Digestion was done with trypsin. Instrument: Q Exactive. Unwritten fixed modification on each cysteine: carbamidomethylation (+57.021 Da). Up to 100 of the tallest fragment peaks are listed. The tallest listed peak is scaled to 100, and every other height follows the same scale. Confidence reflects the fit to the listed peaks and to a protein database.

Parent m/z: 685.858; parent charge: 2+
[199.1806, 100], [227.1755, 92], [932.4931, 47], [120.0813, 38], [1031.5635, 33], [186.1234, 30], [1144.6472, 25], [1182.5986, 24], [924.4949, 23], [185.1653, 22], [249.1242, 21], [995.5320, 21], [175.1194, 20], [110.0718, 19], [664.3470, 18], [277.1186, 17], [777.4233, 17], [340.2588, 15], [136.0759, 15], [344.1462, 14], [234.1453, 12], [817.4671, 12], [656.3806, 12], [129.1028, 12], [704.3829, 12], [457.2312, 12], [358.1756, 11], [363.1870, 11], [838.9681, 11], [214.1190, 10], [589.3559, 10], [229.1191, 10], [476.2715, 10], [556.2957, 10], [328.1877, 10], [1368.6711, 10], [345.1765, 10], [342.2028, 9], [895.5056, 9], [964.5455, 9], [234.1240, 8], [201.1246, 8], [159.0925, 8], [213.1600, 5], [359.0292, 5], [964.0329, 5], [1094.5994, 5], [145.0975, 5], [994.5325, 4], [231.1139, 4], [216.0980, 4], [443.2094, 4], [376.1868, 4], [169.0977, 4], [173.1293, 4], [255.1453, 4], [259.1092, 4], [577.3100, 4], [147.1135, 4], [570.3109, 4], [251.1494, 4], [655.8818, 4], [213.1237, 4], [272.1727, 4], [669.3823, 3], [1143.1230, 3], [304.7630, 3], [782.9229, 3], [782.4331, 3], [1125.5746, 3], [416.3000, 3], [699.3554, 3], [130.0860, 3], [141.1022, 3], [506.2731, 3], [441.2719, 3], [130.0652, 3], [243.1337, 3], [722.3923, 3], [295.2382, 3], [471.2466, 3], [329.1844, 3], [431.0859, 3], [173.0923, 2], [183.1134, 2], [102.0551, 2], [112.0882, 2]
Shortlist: {"EFVAFLSAFSPR": 0.98}
PTMs: none
Chemical formula: C66H95N15O17
Theoretical neutral mass: 1369.7030 Da
Matched intensity: 22%
Cleavages seen: 9 of 11
Observed mass: 1369.701 Da
Peaks accounted for: a1 (102.06), immonium R-NH3 (112.09), immonium F (120.08), y1 (175.12), a2 (249.12), y2-NH3 (255.15), b2-H2O (259.11), y2 (272.17), b2 (277.12), b3-H2O (358.18), b3 (376.19), y4 (506.27), y5 (577.31), y6 (664.35), y7 (777.42), y8 (924.49), y9 (995.53), y10 (1094.60)
Likely co-fragmented peptide: LLLVDIDLLESK, 2+, precursor 685.91. Ions: y1 (147.11), b2 (227.18), y2 (234.15), b3 (340.26), y3 (363.19), y4 (476.27), y5 (589.36), y6 (704.38), y7 (817.47), y8 (932.49), y9 (1031.56), y10 (1144.65)